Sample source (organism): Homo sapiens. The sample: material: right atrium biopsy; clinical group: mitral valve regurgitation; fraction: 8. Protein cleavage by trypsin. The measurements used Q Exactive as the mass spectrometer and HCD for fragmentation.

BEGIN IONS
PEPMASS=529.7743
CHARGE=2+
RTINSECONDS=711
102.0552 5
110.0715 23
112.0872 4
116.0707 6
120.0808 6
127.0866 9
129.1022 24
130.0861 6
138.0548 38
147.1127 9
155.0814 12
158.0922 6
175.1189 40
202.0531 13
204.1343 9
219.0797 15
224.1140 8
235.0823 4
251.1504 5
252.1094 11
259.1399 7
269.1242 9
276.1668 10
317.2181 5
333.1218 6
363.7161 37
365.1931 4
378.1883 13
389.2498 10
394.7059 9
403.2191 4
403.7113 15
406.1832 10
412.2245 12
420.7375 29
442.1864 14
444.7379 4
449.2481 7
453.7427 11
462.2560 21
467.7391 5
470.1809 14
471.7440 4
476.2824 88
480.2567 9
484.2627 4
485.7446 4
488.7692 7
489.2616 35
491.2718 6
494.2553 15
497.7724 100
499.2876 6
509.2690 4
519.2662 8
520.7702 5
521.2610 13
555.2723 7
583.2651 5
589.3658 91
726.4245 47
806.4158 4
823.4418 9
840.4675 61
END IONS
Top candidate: AM(ox)NHLSLTR (firm)
Mods: oxidation on M2 | Formula: C43H75N15O14S | Bonds covered: 8 of 8 | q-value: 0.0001 | Protein match: Sodium channel protein type 5 subunit alpha (SCN5A, Q14524) | Protein positions: 505-513 | Taxon: Homo sapiens | Observed mass: 1057.534 Da
Peak assignments: 497.7724 -> parent-CH4SO²⁺ | 589.3658 -> y(5) | 476.2824 -> y(4) | 840.4675 -> y(7) | 726.4245 -> y(6) | 175.1189 -> y(1) | 363.7161 -> y(6)²⁺ | 420.7375 -> y(7)²⁺ | 110.0715 -> imm(H) | 462.2560 -> y(8)-CH4SO²⁺ | 219.0797 -> b(2) | 494.2553 -> y(8)²⁺ | 442.1864 -> a(4) | 470.1809 -> b(4) | 521.2610 -> parent-NH3²⁺ | 412.2245 -> y(7)-NH3²⁺ | 155.0814 -> b(2)-CH4SO | 252.1094 -> internal NH | 406.1832 -> b(4)-CH4SO | 389.2498 -> y(3) | 276.1668 -> y(2) | 823.4418 -> y(7)-NH3 | 269.1242 -> b(3)-CH4SO | 519.2662 -> b(5)-CH4SO | 224.1140 -> internal NH-CO | 555.2723 -> a(5) | 259.1399 -> y(2)-NH3 | 158.0922 -> y(1)-NH3 | 333.1218 -> b(3) | 520.7702 -> parent-H2O²⁺ | 583.2651 -> b(5) | 251.1504 -> internal HL | 365.1931 -> internal NHL | 485.7446 -> y(8)-NH3²⁺ | 112.0872 -> imm(R-NH3)